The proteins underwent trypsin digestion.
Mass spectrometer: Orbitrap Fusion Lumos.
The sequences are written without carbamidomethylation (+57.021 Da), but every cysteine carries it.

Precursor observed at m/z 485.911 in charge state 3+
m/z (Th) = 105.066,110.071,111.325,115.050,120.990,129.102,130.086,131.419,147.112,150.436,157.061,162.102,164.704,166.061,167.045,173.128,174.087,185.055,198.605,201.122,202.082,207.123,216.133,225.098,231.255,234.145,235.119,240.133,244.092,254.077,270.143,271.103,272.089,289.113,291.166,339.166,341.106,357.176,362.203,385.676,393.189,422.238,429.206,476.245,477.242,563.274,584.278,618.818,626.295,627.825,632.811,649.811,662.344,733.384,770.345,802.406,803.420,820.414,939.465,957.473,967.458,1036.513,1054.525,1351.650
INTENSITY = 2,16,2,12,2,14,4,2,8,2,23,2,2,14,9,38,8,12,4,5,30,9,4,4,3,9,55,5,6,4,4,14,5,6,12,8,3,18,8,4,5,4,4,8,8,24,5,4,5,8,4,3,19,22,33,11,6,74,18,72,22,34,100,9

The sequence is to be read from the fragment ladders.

Precursor m/z 485.911, charge 3+, neutral mass 1454.711 Da.

y series, read from the C-terminus, starting from water plus a proton (19.018):
y1 147.112: +128.094 = K
y2 234.145: +87.033 = S
y3 291.166: +57.021 = G
y4 362.203: +71.037 = A
y5 476.245: +114.042 = N
y6 563.274: +87.029 = S
y7 662.344: +99.070 = V
y8 733.384: +71.040 = A
y9 820.414: +87.030 = S
y10 957.473: +137.059 = H
y11 1054.525: +97.052 = P
Difference between MH+ and the last y ion: 401.19 = residues not identified by this step

Reading the b ions from the N-terminus, with a proton (1.007) as the start:
b2 202.082: +201.075 = a gap that may be N + S (this step gives no order)
b3 289.113: +87.031 = S

b 289.113 plus y 1054.525 differs from the neutral mass plus two protons by 113.09 = L/I

So far the sequence reads {201.075}SLPHSAVSNAGSK, with masses in place of the unread parts. Each L may be isoleucine.

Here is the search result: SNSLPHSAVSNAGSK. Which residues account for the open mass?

201.075 = SN (calculated 201.075)
Total: 1454.711 Da calculated, 1454.711 Da from the precursor.

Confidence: 0.99
Matched peaks:
- 110.071: immonium H
- 129.102: y1-H2O
- 130.086: y1-NH3
- 147.112: y1
- 173.128: internal SL-CO
- 174.087: a2
- 185.055: b2-NH3
- 201.122: internal SL
- 202.082: b2
- 207.123: internal PH-CO
- 216.133: y2-H2O
- 225.098: internal HS
- 234.145: y2
- 235.119: internal PH
- 271.103: b3-H2O
- 272.089: b3-NH3
- 289.113: b3
- 291.166: y3
- 362.203: y4
- 393.189: internal PHSA
- 476.245: y5
- 563.274: y6
- 618.818: y13-H2O²⁺
- 627.825: y13²⁺
- 662.344: y7
- 733.384: y8
- 802.406: y9-H2O
- 820.414: y9
- 939.465: y10-H2O
- 957.473: y10
- 1036.513: y11-H2O
- 1054.525: y11
- 1351.650: y14-NH3